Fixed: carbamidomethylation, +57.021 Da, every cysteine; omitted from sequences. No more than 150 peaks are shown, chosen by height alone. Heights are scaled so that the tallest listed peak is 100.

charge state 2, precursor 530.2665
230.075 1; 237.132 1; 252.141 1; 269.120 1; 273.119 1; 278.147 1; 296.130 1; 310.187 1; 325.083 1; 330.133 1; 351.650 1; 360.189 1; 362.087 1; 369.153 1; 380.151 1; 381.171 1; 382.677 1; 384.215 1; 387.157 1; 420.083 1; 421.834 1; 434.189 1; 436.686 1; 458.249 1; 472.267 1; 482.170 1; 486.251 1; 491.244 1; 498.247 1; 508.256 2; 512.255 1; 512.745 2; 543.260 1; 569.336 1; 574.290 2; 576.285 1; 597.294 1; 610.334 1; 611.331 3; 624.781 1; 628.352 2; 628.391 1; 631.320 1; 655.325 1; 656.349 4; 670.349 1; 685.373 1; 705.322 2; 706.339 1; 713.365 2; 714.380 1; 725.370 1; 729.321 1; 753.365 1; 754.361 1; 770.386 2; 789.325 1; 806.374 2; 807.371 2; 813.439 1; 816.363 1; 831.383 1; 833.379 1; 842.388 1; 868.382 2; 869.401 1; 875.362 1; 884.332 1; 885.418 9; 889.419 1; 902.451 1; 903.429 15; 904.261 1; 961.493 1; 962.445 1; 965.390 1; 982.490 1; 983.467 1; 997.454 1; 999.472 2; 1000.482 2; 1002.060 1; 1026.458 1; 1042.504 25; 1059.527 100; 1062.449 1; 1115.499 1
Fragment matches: 574.29 [y6], 705.32 [y7 +M], 806.37 [y8 +T], 903.43 [y9 +P], 486.25 [b4], 543.26 [b5 +G], 656.35 [b6 +I], 713.37 [b7 +G], 770.39 [b8 +G], 885.42 [b9 +D], 273.12 [y2-NH3], 330.13 [y3-NH3], 387.16 [y4-NH3], 237.13 [b2-NH3], 753.37 [b8-NH3], 868.38 [b9-NH3], 458.25 [a4], 628.35 [a6], 685.37 [a7], 1059.53 [precursor], 230.08 [GGD internal]
Proposed peptide: RPTMGIGGDR 0.99
PTMs: none
Elemental formula: C42H74N16O14S
Calculated monoisotopic mass: 1058.5291 Da
Explained intensity: 67%
Cleavages seen: 9 of 9
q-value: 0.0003
From protein: EF-hand domain-containing protein 1 (Efhc1, Q9D9T8)
Residues the ladder does not order: none

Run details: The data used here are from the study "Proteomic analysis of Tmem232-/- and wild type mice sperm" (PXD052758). The sample comes from Mus musculus. Experimental condition: material: sperm from caudal epididymis; time: 8 weeks old; multiplexed genotypes: Tmem232 knockout and wild type. enzyme=trypsin. Which instrument? timsTOF Pro. Multiply charged fragments may be listed at their singly charged m/z, since the data were charge-deconvoluted.